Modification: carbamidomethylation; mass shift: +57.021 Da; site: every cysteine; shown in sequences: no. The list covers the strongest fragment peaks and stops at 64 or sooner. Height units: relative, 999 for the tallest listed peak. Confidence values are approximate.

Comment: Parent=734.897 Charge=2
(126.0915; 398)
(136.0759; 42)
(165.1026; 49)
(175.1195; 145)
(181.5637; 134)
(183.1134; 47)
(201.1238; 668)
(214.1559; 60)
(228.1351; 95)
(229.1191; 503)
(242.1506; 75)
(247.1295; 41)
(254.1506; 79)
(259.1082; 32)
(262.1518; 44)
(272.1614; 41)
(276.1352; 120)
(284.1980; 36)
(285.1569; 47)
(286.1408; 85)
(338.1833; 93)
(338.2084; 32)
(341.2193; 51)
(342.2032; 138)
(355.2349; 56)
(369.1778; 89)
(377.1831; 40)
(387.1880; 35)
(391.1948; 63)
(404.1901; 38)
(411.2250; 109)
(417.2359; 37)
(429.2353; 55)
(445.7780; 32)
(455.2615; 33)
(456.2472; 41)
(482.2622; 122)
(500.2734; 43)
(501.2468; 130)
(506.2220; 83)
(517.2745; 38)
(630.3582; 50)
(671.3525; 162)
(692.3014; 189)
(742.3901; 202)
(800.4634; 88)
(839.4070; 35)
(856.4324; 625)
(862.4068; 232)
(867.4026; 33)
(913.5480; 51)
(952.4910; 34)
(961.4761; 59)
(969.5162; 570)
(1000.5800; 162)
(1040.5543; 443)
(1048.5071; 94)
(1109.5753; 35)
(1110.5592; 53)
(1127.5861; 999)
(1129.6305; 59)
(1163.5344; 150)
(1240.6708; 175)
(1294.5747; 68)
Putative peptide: DLLSALNAK(ac)YYR
Chance of being right: 99%
Formula: C67H105N17O20
Calculated mass: 1467.7722 Da
Share of listed intensity explained: 71%
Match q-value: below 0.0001
Protein match: Ubiquitin carboxyl-terminal hydrolase 1 (UBP1, P25037)
Protein positions: 205-216
Organism: Saccharomyces cerevisiae
Observed mass: 1467.779 Da
Explained peaks:
- 126.0915: imm K(ac)-NH3
- 136.0759: imm Y
- 175.1195: y1
- 201.1238: a2
- 214.1559: AK(ac)-CO internal
- 228.1351: LN internal
- 229.1191: b2
- 242.1506: AK(ac) internal
- 254.1506: LSA-H2O internal
- 272.1614: LSA internal
- 338.1833: y2
- 342.2032: b3
- 411.2250: b4-H2O
- 429.2353: b4
- 482.2622: b5-H2O
- 500.2734: b5
- 501.2468: y3
- 671.3525: y4
- 742.3901: y5
- 839.4070: y6-NH3
- 856.4324: y6
- 952.4910: y7-NH3
- 969.5162: y7
- 1040.5543: y8
- 1109.5753: y9-H2O
- 1110.5592: y9-NH3
- 1127.5861: y9
- 1240.6708: y10

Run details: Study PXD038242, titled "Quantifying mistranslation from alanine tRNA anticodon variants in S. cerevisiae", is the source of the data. Species sampled: Saccharomyces cerevisiae. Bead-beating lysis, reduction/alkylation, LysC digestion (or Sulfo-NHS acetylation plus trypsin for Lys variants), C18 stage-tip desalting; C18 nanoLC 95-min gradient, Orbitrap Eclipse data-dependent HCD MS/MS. Conditions of this sample: material: cells; medium: medium lacking leucine and uracil. The protease here was trypsin. Instrument and fragmentation method: Orbitrap Eclipse, HCD.